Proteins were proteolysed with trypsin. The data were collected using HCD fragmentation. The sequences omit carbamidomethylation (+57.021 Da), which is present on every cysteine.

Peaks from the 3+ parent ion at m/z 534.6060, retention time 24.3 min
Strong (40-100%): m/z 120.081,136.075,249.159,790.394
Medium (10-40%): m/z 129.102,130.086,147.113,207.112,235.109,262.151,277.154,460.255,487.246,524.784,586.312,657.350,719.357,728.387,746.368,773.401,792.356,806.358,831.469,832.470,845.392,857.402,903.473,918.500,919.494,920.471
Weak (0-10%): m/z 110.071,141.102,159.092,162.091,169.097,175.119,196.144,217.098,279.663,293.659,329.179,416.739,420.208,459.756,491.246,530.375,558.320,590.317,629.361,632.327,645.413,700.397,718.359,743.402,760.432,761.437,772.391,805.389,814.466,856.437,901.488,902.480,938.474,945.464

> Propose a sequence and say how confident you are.
1. RLGCVAAQNGEDAIK, 0.99

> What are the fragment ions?
129.102  y1-18
130.086  y1-17
147.113  y1
293.659  b5^2
329.179  b6^2
420.208  b8-17^2
487.246  b4
558.320  a5
586.312  b5
632.327  y6
657.350  b6
700.397  a7
728.387  b7
746.368  y7
857.402  y8-17
945.464  y9
Likely also present: YLAEVASGEK, 2+, precursor 533.77. Ions: b2 277.154, y5 491.246, y6 590.317, y7 719.357, y8 790.394, y9 903.473